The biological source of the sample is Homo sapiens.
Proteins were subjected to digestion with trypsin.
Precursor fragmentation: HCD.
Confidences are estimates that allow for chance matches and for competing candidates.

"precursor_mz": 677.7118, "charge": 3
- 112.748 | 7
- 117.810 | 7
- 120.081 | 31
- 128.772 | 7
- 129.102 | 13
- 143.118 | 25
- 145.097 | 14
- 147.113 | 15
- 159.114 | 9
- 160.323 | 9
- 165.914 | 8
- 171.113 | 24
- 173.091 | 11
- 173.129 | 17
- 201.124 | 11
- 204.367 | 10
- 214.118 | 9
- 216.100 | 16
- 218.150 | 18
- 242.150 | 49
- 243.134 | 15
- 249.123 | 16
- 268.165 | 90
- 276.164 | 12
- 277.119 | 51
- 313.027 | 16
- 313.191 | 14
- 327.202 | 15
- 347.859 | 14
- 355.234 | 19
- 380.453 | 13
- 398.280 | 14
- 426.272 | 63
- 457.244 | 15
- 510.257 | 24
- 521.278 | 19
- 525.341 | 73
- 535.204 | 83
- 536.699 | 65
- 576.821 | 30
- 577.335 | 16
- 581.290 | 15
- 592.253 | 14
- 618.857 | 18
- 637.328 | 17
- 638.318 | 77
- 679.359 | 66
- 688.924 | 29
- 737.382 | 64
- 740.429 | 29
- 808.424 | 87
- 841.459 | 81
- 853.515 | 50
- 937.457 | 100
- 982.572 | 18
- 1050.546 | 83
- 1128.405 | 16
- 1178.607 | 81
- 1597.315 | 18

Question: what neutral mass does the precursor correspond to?
2030.114 Da, i.e. (m/z − 1.00728) × 3.

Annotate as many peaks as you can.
[(129.102, "y1-H2O"), (143.118, "a2"), (147.113, "y1"), (171.113, "b2"), (201.124, "y2-NH3"), (214.118, "int(AAA)"), (216.100, "int(SQ)"), (218.150, "y2"), (242.150, "b3"), (243.134, "int(LE)"), (313.191, "b4"), (327.202, "int(AAAL)"), (355.234, "int(IQL)"), (398.280, "a5"), (426.272, "b5"), (457.244, "int(SQIQ)"), (510.257, "y4"), (525.341, "b6"), (581.290, "y10-NH3++"), (638.318, "y5"), (737.382, "y6"), (740.429, "b8"), (808.424, "y7"), (853.515, "b9"), (937.457, "y8"), (1050.546, "y9"), (1178.607, "y10")]

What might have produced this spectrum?
VAAALVSQIQLEAVQEYAK (prob. 99%)